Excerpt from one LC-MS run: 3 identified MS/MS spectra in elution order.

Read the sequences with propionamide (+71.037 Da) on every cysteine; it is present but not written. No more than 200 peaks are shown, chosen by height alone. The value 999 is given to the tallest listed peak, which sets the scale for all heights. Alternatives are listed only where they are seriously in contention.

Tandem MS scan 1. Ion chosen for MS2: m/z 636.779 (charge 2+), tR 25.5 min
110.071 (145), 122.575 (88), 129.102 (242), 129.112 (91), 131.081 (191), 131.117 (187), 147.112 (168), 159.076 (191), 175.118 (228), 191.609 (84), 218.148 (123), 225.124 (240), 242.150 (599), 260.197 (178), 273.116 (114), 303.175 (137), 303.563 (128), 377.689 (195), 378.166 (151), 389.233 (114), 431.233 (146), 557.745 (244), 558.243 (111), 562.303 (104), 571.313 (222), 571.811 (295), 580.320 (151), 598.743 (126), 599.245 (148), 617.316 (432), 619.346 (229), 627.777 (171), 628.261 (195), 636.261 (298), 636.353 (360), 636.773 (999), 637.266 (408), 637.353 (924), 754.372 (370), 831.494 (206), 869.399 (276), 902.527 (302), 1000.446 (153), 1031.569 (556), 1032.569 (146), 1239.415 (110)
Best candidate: SANMDHWQQR
Conf.: very high
Explained intensity: 30% | Measured neutral mass: 1271.543 Da
Fragment assignments: imm(H) (110.07); imm(R) (129.11); a2 (131.08); b2 (159.08); y1 (175.12); b3 (273.12); y2 (303.18); y5 2+ (377.69); y3 (431.23); y8 2+ (557.75); y8 2+ isotope (558.24); y4 (617.32); precursor-H2O 2+ (627.78); precursor-NH3 2+ (628.26); y5 (754.37); y6 (869.40); y7 (1000.45)

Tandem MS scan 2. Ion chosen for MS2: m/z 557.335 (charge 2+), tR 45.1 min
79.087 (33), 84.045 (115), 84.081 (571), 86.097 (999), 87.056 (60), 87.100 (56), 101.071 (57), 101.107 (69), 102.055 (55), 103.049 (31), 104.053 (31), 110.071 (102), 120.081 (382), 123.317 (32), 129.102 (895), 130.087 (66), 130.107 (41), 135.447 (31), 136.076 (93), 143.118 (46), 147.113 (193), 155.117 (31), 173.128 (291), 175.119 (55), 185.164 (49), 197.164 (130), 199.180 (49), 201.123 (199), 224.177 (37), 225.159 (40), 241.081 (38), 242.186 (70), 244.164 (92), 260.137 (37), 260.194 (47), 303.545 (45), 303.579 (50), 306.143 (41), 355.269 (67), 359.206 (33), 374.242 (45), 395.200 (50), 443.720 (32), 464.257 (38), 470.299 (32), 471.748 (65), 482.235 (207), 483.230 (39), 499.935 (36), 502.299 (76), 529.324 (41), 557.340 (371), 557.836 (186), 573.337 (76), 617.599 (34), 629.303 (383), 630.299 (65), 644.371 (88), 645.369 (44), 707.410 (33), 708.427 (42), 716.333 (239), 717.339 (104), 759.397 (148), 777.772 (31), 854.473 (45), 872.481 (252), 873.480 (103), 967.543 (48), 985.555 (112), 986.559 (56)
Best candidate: KLLDAAGANLK
Conf.: very high
Explained intensity: 51% | Measured neutral mass: 1112.655 Da
Fragment assignments: imm(K-NH3) (84.08); imm(L/I) (86.10); imm(N) (87.06); imm(L/I) isotope (87.10); a1 (101.11); y1-H2O (129.10); y1-NH3 (130.09); y1-H2O isotope (130.11); y1 (147.11); b2-H2O (224.18); b2-NH3 (225.16); b2 (242.19); y2 (260.19); b3 (355.27); y3 (374.24); b4 (470.30); y5 (502.30); y6 (573.34); y7 (644.37); y7 isotope (645.37); y8 (759.40); b9 (854.47); y9 (872.48); y9 isotope (873.48); b10 (967.54); y10 (985.56); y10 isotope (986.56)

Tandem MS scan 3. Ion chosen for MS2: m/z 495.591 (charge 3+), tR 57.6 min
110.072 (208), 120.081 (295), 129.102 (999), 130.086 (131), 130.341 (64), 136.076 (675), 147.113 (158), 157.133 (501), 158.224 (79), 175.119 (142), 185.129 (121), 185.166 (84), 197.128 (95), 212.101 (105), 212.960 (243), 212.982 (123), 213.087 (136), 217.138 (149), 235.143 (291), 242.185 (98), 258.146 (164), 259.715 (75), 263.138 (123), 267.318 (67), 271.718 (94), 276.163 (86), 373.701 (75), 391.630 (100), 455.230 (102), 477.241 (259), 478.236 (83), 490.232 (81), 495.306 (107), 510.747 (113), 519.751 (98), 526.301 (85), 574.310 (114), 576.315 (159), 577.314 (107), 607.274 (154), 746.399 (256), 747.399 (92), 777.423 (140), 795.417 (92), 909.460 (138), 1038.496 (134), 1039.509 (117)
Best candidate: AIYVEYGYHITR
Conf.: very high
Explained intensity: 36% | Measured neutral mass: 1483.751 Da
Fragment assignments: imm(H) (110.07); imm(Y) (136.08); a2 (157.13); y1 (175.12); b2 (185.13); y2 (276.16); y6 2+ (373.70); y7 2+ (455.23); y8-H2O 2+ (510.75); y8 2+ (519.75); y4 (526.30); y6 (746.40); y6 isotope (747.40); y7 (909.46); y8 (1038.50)

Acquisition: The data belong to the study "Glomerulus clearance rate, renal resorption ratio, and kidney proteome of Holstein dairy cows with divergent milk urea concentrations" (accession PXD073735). The analysed material came from Bos taurus. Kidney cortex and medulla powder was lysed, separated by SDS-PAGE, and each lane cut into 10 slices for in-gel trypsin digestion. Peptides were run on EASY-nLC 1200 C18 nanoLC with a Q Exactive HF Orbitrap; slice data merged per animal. The sample: strain: German Holstein; material: kidney cortex and medulla; medium: total mixed ration, 15% crude protein. Digestion of the proteins employed trypsin. The data come from Q Exactive HF.